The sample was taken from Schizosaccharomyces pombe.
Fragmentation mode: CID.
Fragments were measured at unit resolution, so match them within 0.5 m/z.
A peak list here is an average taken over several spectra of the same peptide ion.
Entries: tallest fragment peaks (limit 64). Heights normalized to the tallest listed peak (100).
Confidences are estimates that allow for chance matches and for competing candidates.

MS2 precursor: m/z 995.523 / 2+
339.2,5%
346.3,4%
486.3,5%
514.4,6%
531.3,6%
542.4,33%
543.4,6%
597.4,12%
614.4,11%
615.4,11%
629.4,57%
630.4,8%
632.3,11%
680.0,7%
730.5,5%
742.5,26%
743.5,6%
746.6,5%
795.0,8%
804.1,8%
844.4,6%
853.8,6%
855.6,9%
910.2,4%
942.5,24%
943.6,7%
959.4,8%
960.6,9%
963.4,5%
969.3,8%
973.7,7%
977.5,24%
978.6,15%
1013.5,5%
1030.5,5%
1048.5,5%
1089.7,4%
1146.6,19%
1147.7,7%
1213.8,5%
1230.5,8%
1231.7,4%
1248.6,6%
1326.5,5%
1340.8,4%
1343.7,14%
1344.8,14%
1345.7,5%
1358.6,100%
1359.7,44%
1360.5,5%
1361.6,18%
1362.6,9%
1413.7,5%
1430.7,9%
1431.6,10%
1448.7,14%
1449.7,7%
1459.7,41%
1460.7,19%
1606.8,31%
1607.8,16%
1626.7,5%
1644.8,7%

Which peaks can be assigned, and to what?
- 1358.6: y13+
- 629.4: y6+
- 1359.7: y13+ M+1
- 1459.7: y14+
- 542.4: y5+
- 1606.8: y15+
- 742.5: y7+
- 942.5: y9+
- 1460.7: y14+ M+1
- 1146.6: y11+
- 1361.6: b13+
- 1607.8: y15+ M+1
- 1448.7: b14+
- 1344.8: b13-NH3+
- 1343.7: b13-H2O+
- 615.4: b6-NH3+
- 614.4: b6-H2O+
- 632.3: b6+
- 1431.6: b14-NH3+
- 1430.7: b14-H2O+
- 855.6: y8+
- 1362.6: b13+ M+1
- 630.4: y6+ M+1
- 804.1: y15++
- 1230.5: b12-H2O+
- 943.6: y9+ M+1
- 1449.7: b14+ M+1
- 680.0: y13++
- 1147.7: y11+ M+1
- 1644.8: b16+
- 1248.6: b12+
- 844.4: b8+
- 543.4: y5+ M+1
- 531.3: b5+
- 743.5: y7+ M+1
- 514.4: b5-NH3+
- 730.5: y14++
- 1048.5: b10+
- 1030.5: b10-H2O+
- 1345.7: b13-NH3+ M+1
- 1626.7: b16-H2O+
- 910.2: y17++
- 346.3: y3+
- 1089.7: y10+
- 1340.8: y13-H2O+

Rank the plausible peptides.
GNLVFTPDGFSILSPVGNR
Estimated confidence: 0.99

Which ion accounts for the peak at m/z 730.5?
For m/z 730.5, the assignment is y14++: the last 14 residues (TPDGFSILSPVGNR), charge 2+.

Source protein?
Periodic tryptophan protein 2 homolog (SPBC713.04c, Q9C1X1), residues 18 to 36.

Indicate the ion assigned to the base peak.
m/z 1358.6 is labelled y13+, which refers to the last 13 residues (PDGFSILSPVGNR), charge 1+.

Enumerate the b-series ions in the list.
b5, b6, b8, b10, b12, b13, b14 and b16.